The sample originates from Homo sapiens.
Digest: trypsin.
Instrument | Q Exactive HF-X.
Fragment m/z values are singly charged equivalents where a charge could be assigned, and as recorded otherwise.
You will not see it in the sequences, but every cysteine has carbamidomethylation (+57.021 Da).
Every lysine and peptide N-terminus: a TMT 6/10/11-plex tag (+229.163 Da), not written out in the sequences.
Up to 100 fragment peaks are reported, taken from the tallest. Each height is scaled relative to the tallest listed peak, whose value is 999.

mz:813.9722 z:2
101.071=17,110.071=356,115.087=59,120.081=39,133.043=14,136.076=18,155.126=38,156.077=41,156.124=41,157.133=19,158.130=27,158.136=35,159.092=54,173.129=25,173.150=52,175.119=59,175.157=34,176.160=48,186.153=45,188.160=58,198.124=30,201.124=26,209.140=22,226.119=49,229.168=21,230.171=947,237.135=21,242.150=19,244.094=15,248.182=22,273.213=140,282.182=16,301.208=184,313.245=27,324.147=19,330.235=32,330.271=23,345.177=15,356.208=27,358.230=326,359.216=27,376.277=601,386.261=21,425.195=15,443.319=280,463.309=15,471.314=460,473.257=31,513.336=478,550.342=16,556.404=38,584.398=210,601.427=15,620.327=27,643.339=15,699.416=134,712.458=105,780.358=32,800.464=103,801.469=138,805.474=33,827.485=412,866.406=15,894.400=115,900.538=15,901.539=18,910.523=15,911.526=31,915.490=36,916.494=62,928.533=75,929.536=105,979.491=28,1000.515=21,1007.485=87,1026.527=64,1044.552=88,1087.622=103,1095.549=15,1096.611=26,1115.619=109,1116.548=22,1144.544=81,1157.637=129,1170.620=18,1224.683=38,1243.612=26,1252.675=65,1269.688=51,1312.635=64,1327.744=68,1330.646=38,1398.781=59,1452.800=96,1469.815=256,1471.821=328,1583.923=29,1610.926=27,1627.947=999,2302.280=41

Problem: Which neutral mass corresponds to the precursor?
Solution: 1625.930 Da, found by subtracting 1.00728 from the m/z and multiplying the difference by 2.

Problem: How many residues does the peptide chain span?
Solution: Length: 10 residues.

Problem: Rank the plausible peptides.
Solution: AGIIQDTWHK (0.99)

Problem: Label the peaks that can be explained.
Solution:
376.277  y1
513.336  y2
699.416  y3
800.464  y4
915.490  y5
301.208  b1
358.230  b2
471.314  b3
584.398  b4
712.458  b5
827.485  b6
928.533  b7
1026.527  y6-NH3
910.523  b7-H2O
1096.611  b8-H2O
273.213  a1
330.235  a2
443.319  a3
556.404  a4
900.538  a7
242.150  int. IQ
244.094  int. QD
324.147  int. WH
425.195  int. TWH
101.071  imm(Q)
110.071  imm(H)
159.092  imm(W)
230.171  tag ion

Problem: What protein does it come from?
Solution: Ribosome-binding protein 1 (RRBP1, Q9P2E9), residues 678 to 687.

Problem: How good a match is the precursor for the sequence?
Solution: Theoretical m/z = 813.9720, thus error = +0.2 ppm.

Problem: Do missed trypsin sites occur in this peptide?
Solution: No.

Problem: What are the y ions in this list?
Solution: y1, y2, y3, y4 and y5.